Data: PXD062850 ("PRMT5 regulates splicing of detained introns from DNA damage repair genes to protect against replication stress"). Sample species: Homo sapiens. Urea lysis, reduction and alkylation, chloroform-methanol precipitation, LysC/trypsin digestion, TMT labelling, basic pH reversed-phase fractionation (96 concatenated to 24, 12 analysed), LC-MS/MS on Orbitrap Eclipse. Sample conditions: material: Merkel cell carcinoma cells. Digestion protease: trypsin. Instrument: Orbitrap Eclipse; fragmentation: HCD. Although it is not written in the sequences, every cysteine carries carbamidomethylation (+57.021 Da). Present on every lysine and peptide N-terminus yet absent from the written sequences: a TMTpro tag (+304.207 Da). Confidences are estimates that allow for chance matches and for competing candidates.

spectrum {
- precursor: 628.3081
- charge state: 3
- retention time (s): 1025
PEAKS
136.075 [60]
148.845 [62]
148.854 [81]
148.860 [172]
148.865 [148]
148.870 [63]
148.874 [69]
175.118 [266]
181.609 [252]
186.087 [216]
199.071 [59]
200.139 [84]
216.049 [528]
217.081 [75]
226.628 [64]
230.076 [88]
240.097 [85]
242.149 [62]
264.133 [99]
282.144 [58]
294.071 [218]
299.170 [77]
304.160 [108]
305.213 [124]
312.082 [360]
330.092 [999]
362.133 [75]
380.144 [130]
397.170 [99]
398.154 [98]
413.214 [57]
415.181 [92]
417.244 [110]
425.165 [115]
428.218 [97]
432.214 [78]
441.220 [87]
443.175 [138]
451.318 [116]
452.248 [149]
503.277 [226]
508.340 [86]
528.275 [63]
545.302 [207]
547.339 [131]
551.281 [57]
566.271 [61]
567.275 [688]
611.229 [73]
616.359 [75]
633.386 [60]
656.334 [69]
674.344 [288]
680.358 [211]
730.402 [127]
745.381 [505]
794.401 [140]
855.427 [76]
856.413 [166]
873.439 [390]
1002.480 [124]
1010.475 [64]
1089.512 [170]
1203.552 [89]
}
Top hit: M[Oxidation]DLNSEQAEQLER
Conf.: near certain, 99%
Lower-ranked matches: -
PTMs: oxidation on M1
Molecular formula: C70[13C]7H128N20[15N]2O30S
Calculated mass: 1881.9063 Da
Precursor mass error: -2.0 ppm
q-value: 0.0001
Source protein: Protein FAM98B (FAM98B, Q52LJ0)
Location: 197-209
Species: Homo sapiens
Annotated peaks:
ion	m/z
y1	175.118
y2	304.160
whole tag	305.213
y3	417.244
y7-H2O++	428.218
b1	452.248
b2-CH4SO	503.277
y4-NH3	528.275
y4	545.302
b2	567.275
b3-CH4SO	616.359
y5-H2O	656.334
y5	674.344
b3	680.358
b4-CH4SO	730.402
y6	745.381
b4	794.401
y7-H2O	855.427
y7-NH3	856.413
y7	873.439
y8	1002.480
b6	1010.475
y9	1089.512
y10	1203.552